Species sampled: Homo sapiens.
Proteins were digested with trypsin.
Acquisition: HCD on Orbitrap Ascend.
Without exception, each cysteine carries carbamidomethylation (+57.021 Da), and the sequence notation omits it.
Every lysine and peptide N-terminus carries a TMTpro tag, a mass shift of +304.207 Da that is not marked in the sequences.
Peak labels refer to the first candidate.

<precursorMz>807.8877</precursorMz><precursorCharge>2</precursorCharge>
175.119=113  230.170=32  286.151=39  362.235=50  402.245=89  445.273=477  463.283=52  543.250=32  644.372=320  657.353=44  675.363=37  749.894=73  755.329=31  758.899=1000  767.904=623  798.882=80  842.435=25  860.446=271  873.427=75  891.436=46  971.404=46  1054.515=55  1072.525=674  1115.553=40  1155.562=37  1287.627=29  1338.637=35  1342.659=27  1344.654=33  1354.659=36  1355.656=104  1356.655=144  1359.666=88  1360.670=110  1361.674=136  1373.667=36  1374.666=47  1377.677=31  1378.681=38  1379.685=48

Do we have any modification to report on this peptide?
Yes, phosphorylation on T2.

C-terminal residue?
Arginine, i.e. R.

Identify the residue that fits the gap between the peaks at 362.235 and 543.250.
Observed difference: 181.015. Matching residue: threonine (T) with phosphorylation. Residue mass: 181.014.

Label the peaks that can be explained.
y1	175.12
y2-NH3	286.15
b1	362.24
y3	402.25
b2-H3PO4	445.27
b2	543.25
y5	644.37
b4-H3PO4	657.35
b4	755.33
prec-H3PO4^2	758.90
prec-H2O^2	798.88
y7-H2O	842.44
y7	860.45
b6-H3PO4	873.43
b6	971.40
y9-H2O	1054.52
y9	1072.53
b8-H3PO4	1115.55
y10-H3PO4	1155.56

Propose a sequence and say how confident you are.
GT[Phospho]PDTDLEVQR (prob. 99%)

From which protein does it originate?
Ataxin-1-like (ATXN1L, P0C7T5), residues 329 to 339.

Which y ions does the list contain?
y1, y3, y5, y7 and y9.

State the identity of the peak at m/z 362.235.
The peak at m/z 362.235 is b1: the first residue (G), charge 1+.